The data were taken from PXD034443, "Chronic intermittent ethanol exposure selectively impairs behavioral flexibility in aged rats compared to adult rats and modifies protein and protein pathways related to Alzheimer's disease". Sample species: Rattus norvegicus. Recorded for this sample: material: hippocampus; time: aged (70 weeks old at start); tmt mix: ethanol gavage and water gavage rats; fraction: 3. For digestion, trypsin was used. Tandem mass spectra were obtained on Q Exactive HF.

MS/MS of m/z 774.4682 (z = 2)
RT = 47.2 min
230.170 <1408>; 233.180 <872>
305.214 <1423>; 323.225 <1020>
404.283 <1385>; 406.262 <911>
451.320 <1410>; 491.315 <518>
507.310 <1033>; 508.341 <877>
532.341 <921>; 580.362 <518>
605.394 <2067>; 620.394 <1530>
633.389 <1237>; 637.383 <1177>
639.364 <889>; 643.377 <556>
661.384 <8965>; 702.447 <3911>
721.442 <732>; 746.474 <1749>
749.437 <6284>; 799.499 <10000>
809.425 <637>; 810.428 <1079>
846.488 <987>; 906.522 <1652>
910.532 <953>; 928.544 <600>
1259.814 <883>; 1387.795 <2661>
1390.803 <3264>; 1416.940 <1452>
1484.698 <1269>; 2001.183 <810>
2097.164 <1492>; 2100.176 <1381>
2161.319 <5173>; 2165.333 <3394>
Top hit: (+304.21)-TTIEPPPGK(+304.21) (high, 99%)
Modified residues: a TMTpro tag on the N-terminus and a TMTpro tag on K9; Matched intensity: 42%; Cleavages seen: 8 of 8; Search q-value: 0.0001; Taxon: Rattus norvegicus; Residues whose order the peaks leave open: none
Identified fragments:
230.170 <1408> [n/a]; 233.180 <872> [n/a]
305.214 <1423> [whole tag]; 323.225 <1020> [n/a]
404.283 <1385> [n/a]; 406.262 <911> [b1+]
451.320 <1410> [y1+]; 491.315 <518> [y2-NH3+]
507.310 <1033> [b2+]; 508.341 <877> [y2+]
532.341 <921> [n/a]; 580.362 <518> [n/a]
605.394 <2067> [y3+]; 620.394 <1530> [b3+]
633.389 <1237> [n/a]; 637.383 <1177> [n/a]
639.364 <889> [n/a]; 643.377 <556> [n/a]
661.384 <8965> [n/a]; 702.447 <3911> [y4+]
721.442 <732> [a4+]; 746.474 <1749> [n/a]
749.437 <6284> [b4+]; 799.499 <10000> [y5+]
809.425 <637> [n/a]; 810.428 <1079> [n/a]
846.488 <987> [b5+]; 906.522 <1652> [n/a]
910.532 <953> [y6-H2O+]; 928.544 <600> [y6+]
1259.814 <883> [n/a]; 1387.795 <2661> [n/a]
1390.803 <3264> [n/a]; 1416.940 <1452> [n/a]
1484.698 <1269> [n/a]; 2001.183 <810> [n/a]
2097.164 <1492> [n/a]; 2100.176 <1381> [n/a]
2161.319 <5173> [n/a]; 2165.333 <3394> [n/a]